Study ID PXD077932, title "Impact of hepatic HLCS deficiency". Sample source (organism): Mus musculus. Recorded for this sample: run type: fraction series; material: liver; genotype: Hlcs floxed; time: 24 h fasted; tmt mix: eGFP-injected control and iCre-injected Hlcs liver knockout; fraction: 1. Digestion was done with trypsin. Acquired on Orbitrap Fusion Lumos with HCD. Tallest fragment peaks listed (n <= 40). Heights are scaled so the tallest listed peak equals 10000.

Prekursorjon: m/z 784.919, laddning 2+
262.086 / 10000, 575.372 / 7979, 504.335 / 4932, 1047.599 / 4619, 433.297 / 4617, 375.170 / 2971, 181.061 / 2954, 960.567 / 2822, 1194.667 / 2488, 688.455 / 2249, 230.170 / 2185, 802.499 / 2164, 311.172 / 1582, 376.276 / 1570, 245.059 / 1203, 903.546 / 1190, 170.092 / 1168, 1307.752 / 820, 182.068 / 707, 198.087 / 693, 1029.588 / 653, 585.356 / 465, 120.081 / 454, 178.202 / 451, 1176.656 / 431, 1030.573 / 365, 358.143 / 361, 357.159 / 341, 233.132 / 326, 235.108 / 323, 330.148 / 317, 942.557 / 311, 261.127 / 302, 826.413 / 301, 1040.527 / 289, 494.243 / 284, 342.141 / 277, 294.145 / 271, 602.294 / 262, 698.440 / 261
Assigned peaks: y1+ 376.276, y2+ 433.297, y3+ 504.335, y4+ 575.372, y5+ 688.455, y6+ 802.499, y7+ 903.546, y8+ 960.567, y9+ 1047.599, y10+ 1194.667, y11+ 1307.752, b2+ 262.086, b3+ 375.170, y8-H2O+ 942.557, y9-H2O+ 1029.588, y9-NH3+ 1030.573, y10-H2O+ 1176.656, b2-CH4SO+ 198.087, b2-NH3+ 245.059, b3-CH4SO+ 311.172, b3-H2O+ 357.159, b3-NH3+ 358.143, b6-CH4SO+ 602.294, M(ox)L-CO internal 233.132, FS internal 235.108, M(ox)L internal 261.127, immonium F 120.081, whole tag 230.170
Hits: {"NM(ox)LFSGTNIAAGK(tmt)": "99%"}
PTMs: oxidation on M2 and a TMT 6/10/11-plex tag on K13
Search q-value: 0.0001
Neutral mass: 1567.823 Da
Order not fixed by the main ion series: N1-M2